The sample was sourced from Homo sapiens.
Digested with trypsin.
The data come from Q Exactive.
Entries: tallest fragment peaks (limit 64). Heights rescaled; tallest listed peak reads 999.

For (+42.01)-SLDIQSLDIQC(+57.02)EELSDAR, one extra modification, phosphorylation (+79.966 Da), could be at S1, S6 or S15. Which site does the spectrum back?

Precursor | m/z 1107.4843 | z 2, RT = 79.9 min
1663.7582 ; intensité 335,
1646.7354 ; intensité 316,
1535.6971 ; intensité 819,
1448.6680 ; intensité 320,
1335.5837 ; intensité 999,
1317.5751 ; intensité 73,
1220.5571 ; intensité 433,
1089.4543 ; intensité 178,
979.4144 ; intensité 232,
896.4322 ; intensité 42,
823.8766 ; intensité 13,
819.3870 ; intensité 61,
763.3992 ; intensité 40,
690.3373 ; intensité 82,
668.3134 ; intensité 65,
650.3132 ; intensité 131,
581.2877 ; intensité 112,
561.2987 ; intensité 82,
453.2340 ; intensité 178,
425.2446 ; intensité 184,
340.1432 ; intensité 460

The site is S1: (+42.01)-S(+79.97)LDIQSLDIQC(+57.02)EELSDAR. Supporting ion data: y13 at 1535.6971 and y14 at 1663.7582. Fit: S1, not S6. Compatible with y10 at 1220.5571, y11 at 1335.5837 and y13 at 1535.6971: S1. Not compatible: S15.

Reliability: 99%
Annotation: b4-H3PO4 (453.2340), y5 (561.2987), b5-H3PO4 (581.2877), y6 (690.3373), y7 (819.3870), y14-NH3++ (823.8766), b8-H3PO4 (896.4322), y8 (979.4144), y9-H2O (1089.4543), y10 (1220.5571), y11-H2O (1317.5751), y11 (1335.5837), y12 (1448.6680), y13 (1535.6971), y14-NH3 (1646.7354), y14 (1663.7582)